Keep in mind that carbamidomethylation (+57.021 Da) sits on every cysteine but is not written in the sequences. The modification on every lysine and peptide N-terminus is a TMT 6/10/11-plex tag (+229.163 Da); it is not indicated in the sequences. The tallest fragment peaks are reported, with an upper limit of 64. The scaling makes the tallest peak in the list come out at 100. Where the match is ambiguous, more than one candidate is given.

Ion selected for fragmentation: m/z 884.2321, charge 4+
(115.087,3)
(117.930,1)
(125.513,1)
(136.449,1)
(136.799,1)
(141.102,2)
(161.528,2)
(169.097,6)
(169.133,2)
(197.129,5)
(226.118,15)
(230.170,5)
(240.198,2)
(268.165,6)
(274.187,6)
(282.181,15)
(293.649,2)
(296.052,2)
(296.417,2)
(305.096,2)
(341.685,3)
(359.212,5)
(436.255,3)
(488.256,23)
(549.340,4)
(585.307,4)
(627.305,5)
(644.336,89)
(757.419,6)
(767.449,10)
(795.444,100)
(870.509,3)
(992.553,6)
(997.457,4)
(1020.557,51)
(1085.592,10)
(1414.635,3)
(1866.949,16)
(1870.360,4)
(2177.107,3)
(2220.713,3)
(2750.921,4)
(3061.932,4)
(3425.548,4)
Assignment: EEPPLPQPVAPALVPPAGGDSTVSQLIPGSEVR
Probability: 90%
Other contenders: nothing close
PTMs: only the fixed ones; Mass error: +0.4 ppm; Order not fixed by the main ion series: P4-L5, P6-Q7, P8-V14, P15-V23, S24-Q25, P28-E31, V32-R33
Peak assignments:
m/z 274.187: y2
m/z 644.336: y6
m/z 757.419: y7
m/z 870.509: y8
m/z 1085.592: y10
m/z 1866.949: y19
m/z 359.212: b1
m/z 488.256: b2
m/z 585.307: b3
m/z 795.444: b5
m/z 1020.557: b7
m/z 627.305: y6-NH3
m/z 767.449: a5
m/z 141.102: internal AP-CO
m/z 169.097: internal AP
m/z 169.133: internal PV-CO
m/z 197.129: internal PV
m/z 226.118: internal PQ
m/z 268.165: internal PVA
m/z 282.181: internal PAL
m/z 436.255: internal PLPQ
m/z 549.340: internal PVAPAL
m/z 230.170: tag ion

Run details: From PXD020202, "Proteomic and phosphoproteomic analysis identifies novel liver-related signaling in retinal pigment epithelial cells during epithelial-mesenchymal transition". The material is from Homo sapiens. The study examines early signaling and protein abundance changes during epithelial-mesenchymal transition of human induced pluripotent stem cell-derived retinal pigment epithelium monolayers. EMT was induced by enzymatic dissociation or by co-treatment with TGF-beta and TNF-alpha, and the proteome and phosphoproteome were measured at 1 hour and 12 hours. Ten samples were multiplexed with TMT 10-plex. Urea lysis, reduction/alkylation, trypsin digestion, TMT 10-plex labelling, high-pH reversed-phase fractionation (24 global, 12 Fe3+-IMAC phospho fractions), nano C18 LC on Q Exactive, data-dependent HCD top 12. The peptides come from proteins digested with trypsin. Spectrometer: Q Exactive. The software merged each recognised isotope cluster into one peak at charge 1.